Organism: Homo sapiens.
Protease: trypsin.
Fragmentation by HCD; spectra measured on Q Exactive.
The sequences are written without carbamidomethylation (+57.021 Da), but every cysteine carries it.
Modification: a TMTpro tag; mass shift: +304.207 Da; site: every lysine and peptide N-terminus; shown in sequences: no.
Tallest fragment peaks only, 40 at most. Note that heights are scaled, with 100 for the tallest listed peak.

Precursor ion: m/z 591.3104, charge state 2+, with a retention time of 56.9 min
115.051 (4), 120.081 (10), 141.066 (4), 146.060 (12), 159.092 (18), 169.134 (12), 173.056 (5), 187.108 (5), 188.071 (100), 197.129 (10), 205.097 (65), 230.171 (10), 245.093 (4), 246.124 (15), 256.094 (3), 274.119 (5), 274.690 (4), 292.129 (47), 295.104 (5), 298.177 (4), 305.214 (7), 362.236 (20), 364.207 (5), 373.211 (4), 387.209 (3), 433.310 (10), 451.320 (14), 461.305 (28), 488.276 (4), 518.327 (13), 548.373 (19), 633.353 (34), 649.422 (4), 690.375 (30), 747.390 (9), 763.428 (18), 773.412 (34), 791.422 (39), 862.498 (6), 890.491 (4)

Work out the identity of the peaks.
y1+	205.097
y2+	292.129
b6+	791.422
b6-H2O+	773.412
b4+	633.353
b5+	690.375
b2+	461.305
b1+	362.236
imm W	159.092
a6+	763.428
b3+	518.327
a2+	433.310
intact tag	305.214
a7+	862.498
y2-H2O+	274.119
internal-VS	187.108
internal-GD	173.056
b7+	890.491

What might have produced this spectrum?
{"GVGDGTVSW": "near certain"}